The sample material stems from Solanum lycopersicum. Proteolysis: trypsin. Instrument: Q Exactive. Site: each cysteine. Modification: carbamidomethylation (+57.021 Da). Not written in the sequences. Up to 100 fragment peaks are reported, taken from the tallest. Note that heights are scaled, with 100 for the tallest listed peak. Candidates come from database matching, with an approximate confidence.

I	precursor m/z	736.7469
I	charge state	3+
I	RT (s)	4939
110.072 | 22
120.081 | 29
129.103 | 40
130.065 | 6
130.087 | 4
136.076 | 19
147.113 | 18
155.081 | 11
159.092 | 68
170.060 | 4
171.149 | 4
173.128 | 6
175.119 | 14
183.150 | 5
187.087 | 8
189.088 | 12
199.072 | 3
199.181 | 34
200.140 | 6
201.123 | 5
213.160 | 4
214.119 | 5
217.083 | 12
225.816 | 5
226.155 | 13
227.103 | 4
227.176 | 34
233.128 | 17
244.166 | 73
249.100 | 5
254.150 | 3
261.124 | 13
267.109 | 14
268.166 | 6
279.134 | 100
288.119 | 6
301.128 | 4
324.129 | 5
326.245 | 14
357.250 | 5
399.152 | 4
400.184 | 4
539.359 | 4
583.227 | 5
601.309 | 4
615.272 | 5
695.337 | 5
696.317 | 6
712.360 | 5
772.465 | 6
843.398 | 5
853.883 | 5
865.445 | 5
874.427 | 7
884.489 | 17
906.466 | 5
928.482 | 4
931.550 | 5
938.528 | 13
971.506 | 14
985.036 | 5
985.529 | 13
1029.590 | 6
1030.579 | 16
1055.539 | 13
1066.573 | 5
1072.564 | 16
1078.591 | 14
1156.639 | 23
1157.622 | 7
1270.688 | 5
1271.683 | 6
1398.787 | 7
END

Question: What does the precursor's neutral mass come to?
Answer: Taking the proton mass 1.00728 off the m/z and then multiplying by 3 gives 2207.219 Da.

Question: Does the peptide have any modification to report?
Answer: No.

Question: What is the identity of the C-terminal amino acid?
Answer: That is lysine (K).

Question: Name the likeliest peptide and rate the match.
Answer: IIVVNVGNEVVTSGDQNLIPK (confidence 0.99)

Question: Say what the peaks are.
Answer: 244.166 = y2, 129.103 = y1-H2O, 199.181 = a2, 227.176 = b2, 147.113 = y1, 884.489 = y8, 1072.564 = y10, 971.506 = y9, 326.245 = b3, 938.528 = b9, 1055.539 = y10-NH3, 226.155 = y2-H2O, 1271.683 = y12 M+1, 1270.688 = y12, 357.250 = y3, 539.359 = b5, 400.184 = internal VGNE, 130.087 = y1-NH3